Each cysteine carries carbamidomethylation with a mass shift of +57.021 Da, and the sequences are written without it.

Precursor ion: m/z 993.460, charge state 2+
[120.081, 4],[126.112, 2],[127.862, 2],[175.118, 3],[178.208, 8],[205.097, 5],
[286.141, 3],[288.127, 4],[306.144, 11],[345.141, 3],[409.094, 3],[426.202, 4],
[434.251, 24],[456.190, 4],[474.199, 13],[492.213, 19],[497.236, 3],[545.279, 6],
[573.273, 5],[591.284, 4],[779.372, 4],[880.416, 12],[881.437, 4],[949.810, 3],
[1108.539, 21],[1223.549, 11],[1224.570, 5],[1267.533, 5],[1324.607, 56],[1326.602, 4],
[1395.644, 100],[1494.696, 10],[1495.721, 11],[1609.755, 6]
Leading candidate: FGTADVATDDLTTEDMRK, 0.99
Molecular formula: C82H132N22O33S
Matched intensity: 81%
Bond coverage: 11 of 17
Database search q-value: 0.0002
Source protein: DNA replication licensing factor MCM6 (LOC113495298, A0A7E5VN70)
Position in protein: 309-326
Organism: Trichoplusia ni
Order not fixed by the main ion series: F1-G2, D10-L11, T13-D15, M16-K18
Matched peaks: 1395.644 (y12); 1324.607 (y11); 434.251 (y3); 1108.539 (y9); 492.213 (b5); 474.199 (b5-H2O); 880.416 (y7); 306.144 (b3); 1223.549 (y10); 1494.696 (y13); 1609.755 (y14); 205.097 (b2); 573.273 (b6-H2O); 779.372 (y6); 120.081 (immonium F); 591.284 (b6); 286.141 (int. ADV); 345.141 (int. GTAD)

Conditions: The study covers Spodoptera frugiperda and Trichoplusia ni. The sample: strain: High Five; material: cells; extract: tryptic peptides, high pH reversed-phase prefractionated; method: MaxQuant Andromeda peak list, HCD FTMS. The digest was prepared with trypsin. Fragments with a clear isotope pattern were recalculated as singly charged ions.